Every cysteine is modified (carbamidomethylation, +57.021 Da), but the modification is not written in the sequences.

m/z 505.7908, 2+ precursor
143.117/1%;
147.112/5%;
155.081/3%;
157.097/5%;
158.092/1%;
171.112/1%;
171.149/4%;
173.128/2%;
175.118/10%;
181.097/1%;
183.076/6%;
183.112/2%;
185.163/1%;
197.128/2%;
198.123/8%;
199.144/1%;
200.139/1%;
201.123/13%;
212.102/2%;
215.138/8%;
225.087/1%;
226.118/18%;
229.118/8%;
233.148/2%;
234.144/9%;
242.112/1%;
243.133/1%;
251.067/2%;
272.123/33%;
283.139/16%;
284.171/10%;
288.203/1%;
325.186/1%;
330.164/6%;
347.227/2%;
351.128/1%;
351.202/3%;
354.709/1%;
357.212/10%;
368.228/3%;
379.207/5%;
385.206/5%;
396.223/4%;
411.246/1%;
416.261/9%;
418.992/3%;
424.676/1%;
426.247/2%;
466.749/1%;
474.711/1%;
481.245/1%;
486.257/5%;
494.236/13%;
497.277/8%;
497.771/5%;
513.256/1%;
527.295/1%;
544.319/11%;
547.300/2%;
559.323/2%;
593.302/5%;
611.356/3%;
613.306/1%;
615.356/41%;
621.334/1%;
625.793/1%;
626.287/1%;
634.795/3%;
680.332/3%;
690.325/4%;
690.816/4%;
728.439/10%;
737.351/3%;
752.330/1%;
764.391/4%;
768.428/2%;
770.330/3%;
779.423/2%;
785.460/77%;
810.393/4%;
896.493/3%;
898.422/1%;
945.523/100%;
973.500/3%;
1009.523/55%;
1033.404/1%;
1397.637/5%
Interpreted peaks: 785.460 = y8; 615.356 = y6; 226.118 = b2; 283.139 = b3; 544.319 = y5; 175.118 = y1; 728.439 = y7; 416.261 = y4; 497.277 = p-NH3(2+); 198.123 = a2; 396.223 = b4; 368.228 = a4; 896.493 = y9-NH3; 768.428 = y8-NH3; 288.203 = y2; 158.092 = y1-NH3; 527.295 = y5-NH3
Top candidate: [Delta:H(2)C(2)]-AQGIAQGAIR
Conf.: very likely
Lower-ranked matches: none close
Mods: an acetaldehyde adduct on the N-terminus; Calculated mass: 1009.5669 Da; Explained intensity: 36%; Bonds covered: 7 of 9; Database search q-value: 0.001; Taxon: Homo sapiens; Measured neutral mass: 1009.567 Da; Stretches of unproven order: A1-Q2, G7-A8

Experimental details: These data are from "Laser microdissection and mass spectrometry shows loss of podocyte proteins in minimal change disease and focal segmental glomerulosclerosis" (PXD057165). Material from Homo sapiens was analysed. Observational proteomic study comparing podocyte proteins in laser-microdissected glomeruli from kidney biopsies of adults with minimal change disease and primary focal segmental glomerulosclerosis against membranous nephropathy (proteinuric control) and time-zero kidney transplant biopsies (nonproteinuric control). Each case was processed and analysed separately by label-free LC-MS/MS. Proteolytic enzyme: trypsin. Mass spectrometer: Q Exactive.